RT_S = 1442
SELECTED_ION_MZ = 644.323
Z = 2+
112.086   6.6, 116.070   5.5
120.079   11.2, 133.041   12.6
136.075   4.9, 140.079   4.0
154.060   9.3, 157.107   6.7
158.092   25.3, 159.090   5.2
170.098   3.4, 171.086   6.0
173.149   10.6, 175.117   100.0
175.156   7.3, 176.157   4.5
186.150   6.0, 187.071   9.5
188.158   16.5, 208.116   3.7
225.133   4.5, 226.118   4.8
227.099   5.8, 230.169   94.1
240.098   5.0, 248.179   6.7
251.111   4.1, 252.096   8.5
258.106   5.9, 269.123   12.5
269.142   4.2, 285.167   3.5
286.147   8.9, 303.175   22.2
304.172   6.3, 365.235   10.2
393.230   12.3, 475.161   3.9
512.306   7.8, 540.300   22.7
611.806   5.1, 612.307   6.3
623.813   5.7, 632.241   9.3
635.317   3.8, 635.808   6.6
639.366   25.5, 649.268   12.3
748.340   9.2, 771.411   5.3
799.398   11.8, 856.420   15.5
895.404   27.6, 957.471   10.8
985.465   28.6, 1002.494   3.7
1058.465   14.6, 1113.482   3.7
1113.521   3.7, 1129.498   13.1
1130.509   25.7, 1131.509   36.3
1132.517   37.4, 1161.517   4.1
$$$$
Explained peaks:
112.086 R-NH3 immonium
120.079 F immonium
133.041 C(cam) immonium
136.075 Y immonium
157.107 y1-H2O
158.092 y1-NH3
175.117 y1
187.071 internal-GE
230.169 intact tag
240.098 internal-EQ-H2O
258.106 internal-EQ
285.167 y2-H2O
286.147 y2-NH3
303.175 y2
365.235 a1
393.230 b1
475.161 internal-C[+57.0215]GEQ
512.306 a2
540.300 b2
632.241 y5-NH3
635.317 prec-H2O²⁺
635.808 prec-NH3²⁺
639.366 b3
649.268 y5
748.340 y6
799.398 b4
856.420 b5
895.404 y7
957.471 a6
985.465 b6
1113.521 b7
Peptide call: [+229.1629]-YFVC[+57.0215]GEQR (99%)
Mods: a TMT 6/10/11-plex tag on the N-terminus and carbamidomethylation on C4
Calculated mass: 1286.6280 Da
Share of listed intensity explained: 64%
Backbone bonds with an ion: 7 of 7
Neutral mass: 1286.631 Da
Order not fixed by the main ion series: none

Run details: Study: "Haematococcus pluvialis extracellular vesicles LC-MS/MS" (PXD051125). Sample details: organism: Haematococcus pluvialis; material: extracellular vesicles from culture medium; treatment: high light (350 µmol/m2/s) and sodium acetate (45 mM) stress; extract: exosome protein extraction kit, tryptic peptides; method: TMT labelling, HPLC fractionation, LC-MS/MS. Proteolytic enzyme: trypsin.